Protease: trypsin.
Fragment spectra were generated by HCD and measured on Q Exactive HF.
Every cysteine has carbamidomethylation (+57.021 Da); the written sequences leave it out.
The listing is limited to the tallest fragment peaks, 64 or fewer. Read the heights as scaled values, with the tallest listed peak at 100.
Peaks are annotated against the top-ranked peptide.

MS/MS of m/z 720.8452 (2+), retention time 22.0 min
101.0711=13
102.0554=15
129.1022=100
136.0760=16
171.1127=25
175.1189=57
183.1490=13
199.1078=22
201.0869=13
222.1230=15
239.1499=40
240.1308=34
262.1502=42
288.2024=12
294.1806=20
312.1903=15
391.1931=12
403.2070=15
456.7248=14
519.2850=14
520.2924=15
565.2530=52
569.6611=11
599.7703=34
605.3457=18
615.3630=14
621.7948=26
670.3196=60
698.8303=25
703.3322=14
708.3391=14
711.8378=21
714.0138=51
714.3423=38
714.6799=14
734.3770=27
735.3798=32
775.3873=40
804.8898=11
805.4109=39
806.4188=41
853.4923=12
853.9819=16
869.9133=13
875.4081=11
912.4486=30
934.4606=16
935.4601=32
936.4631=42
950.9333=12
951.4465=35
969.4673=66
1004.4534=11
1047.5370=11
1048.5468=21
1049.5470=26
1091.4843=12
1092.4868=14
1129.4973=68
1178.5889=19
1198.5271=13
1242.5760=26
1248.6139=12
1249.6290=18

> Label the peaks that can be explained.
171.1127 [a2], 175.1189 [y1], 199.1078 [b2], 288.2024 [y2], 294.1806 [b3-H2O], 312.1903 [b3], 456.7248 [y7^2], 565.2530 [y9^2], 615.3630 [y5], 621.7948 [y10^2], 670.3196 [y11^2], 711.8378 [parent-H2O^2], 775.3873 [y6], 912.4486 [y7], 969.4673 [y8], 1129.4973 [y9], 1242.5760 [y10]

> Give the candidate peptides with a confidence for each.
TPLCGHCNNVIR
How sure: near certain
Other possibilities: none close

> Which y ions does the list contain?
y1, y2, y5, y6, y7, y8, y9, y10 and y11.

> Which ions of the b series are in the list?
b2 and b3.

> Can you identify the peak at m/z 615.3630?
m/z 615.3630 is assigned as y5, that is, the last 5 residues (NNVIR), charge 1+.

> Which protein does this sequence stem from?
LIM domain-binding protein 3 (Ldb3, Q9JKS4), residues 544 to 555.